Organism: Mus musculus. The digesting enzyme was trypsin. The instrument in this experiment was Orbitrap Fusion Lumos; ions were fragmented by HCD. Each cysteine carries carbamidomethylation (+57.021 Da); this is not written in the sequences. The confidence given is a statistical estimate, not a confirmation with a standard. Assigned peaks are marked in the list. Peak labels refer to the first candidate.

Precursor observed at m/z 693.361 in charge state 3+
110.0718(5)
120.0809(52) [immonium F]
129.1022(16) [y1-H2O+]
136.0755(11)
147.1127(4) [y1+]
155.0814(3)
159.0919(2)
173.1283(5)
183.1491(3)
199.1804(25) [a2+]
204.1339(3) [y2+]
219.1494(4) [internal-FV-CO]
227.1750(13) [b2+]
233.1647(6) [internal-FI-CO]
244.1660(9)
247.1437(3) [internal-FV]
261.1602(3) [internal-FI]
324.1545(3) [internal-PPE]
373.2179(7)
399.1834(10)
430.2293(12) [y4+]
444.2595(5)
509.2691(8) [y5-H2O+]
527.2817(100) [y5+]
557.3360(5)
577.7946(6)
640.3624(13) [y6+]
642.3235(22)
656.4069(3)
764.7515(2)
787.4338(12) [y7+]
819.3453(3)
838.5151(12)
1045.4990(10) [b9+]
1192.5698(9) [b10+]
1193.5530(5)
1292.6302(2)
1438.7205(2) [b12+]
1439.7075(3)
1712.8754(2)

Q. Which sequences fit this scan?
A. LLEEEKSTDFVFIPPEGK [99%]

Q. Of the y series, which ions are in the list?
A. y1, y2, y4, y5, y6 and y7.